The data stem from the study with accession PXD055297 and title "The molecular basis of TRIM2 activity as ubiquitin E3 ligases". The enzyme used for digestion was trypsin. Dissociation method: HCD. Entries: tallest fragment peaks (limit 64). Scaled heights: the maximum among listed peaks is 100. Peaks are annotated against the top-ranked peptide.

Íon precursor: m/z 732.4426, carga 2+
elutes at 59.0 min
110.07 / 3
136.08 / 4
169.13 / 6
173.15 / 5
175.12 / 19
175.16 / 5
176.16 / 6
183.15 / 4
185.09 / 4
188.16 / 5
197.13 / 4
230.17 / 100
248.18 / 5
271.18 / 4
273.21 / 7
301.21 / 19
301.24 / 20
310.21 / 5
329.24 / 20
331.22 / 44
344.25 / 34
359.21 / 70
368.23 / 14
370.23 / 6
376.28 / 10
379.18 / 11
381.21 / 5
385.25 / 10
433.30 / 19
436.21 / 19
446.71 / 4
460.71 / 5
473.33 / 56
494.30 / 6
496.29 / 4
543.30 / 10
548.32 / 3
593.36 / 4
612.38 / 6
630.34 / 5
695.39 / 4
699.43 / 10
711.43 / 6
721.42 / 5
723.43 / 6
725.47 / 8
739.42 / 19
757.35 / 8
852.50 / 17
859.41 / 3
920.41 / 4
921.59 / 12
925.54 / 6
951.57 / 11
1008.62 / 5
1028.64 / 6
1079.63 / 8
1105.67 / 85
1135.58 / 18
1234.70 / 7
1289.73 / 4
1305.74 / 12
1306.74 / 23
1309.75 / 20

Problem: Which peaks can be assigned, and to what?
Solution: 175.12 (y1 +R), 385.25 (y3 +PL), 612.38 (y5 +VQ), 725.47 (y6 +L), 921.59 (y8 +PV), 1008.62 (y9 +S), 1105.67 (y10 +P), 359.21 (b1 +(+229.16)-E), 543.30 (b3 +PS), 739.42 (b5 +PV), 852.50 (b6 +L), 951.57 (b7 +V), 1079.63 (b8 +Q), 271.18 (y2-NH3), 368.23 (y3-NH3), 331.22 (a1), 711.43 (a5), 723.43 (precursor-H2O++), 310.21 (int(PVL)), 381.21 (int(PSPV)), 494.30 (int(PSPVL)), 593.36 (int(PSPVLV)), 230.17 (intact tag)

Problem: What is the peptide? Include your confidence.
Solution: (+229.16)-EPSPVLVQPLR
Estimated confidence: 0.99
Other contenders: none

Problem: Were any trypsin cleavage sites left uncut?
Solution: The peptide contains none.

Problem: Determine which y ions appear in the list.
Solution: y1, y3, y5, y6, y8, y9 and y10.

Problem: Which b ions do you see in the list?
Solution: b1, b3, b5, b6, b7 and b8.

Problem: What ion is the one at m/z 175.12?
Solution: At m/z 175.12: y1, corresponding to the last residue (R), charge 1+.